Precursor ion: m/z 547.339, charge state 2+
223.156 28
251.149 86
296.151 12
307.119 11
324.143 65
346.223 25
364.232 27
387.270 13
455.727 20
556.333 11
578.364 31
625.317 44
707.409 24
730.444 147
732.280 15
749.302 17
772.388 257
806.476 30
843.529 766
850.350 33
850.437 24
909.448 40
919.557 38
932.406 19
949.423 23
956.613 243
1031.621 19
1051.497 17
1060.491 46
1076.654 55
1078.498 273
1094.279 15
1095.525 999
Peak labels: 223.156 -> a2, 251.149 -> b2, 346.223 -> b3-H2O, 364.232 -> b3, 387.270 -> y3, 556.333 -> int. LK(hib)EV, 578.364 -> b4, 707.409 -> b5, 730.444 -> y5, 806.476 -> b6, 843.529 -> y6, 919.557 -> b7, 956.613 -> y7
Putative peptide: HILK(hib)EVLR, probability 0.90
Mods: hydroxyisobutyrylation on K4
Elemental formula: C50H88N14O13
Calculated mass: 1092.6655 Da
Explained intensity: 42%
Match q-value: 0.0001
Protein match: Succinyl-CoA:glutarate CoA-transferase (Sugct, Q7TNE1)
Residues: 408-415
Organism: Mus musculus
Precursor neutral mass: 1092.663 Da

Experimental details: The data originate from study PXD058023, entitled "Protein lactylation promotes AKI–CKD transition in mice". This sample is of Mus musculus origin. Enzyme: trypsin. MS used: timsTOF Pro. Where isotope peaks gave a fragment's charge, it was converted to its singly charged m/z.